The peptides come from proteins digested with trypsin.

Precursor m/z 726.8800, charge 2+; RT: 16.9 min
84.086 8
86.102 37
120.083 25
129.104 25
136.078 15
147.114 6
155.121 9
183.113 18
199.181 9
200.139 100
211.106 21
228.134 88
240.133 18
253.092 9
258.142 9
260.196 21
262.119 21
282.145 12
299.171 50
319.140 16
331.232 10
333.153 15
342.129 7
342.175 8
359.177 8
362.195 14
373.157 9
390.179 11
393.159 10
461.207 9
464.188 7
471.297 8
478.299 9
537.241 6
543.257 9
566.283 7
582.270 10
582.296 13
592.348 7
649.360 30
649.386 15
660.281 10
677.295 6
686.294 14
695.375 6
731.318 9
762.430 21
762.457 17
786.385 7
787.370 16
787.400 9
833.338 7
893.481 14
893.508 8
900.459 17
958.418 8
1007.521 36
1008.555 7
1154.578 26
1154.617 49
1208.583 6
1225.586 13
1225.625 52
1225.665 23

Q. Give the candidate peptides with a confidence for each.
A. NLAFNMLGNFAKL (prob. 99%)

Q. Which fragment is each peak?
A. 260.196 is y(2), 331.232 is y(3), 478.299 is y(4), 592.348 is y(5), 649.360 is y(6), 762.457 is y(7), 893.481 is y(8), 1007.521 is y(9), 1154.617 is y(10), 1225.625 is y(11), 228.134 is b(2), 299.171 is b(3), 211.106 is b(2)-NH3, 282.145 is b(3)-NH3, 543.257 is b(5)-NH3, 786.385 is b(7)-H2O, 787.370 is b(7)-NH3, 200.139 is a(2), 262.119 is internal FN, 319.140 is internal GNF, 333.153 is internal AFN, 390.179 is internal GNFA, 393.159 is internal FNM, 120.083 is F immonium

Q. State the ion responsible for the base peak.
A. The peak at m/z 200.139 is the ion a(2), which here means the first 2 residues (NL), charge 1+, minus CO.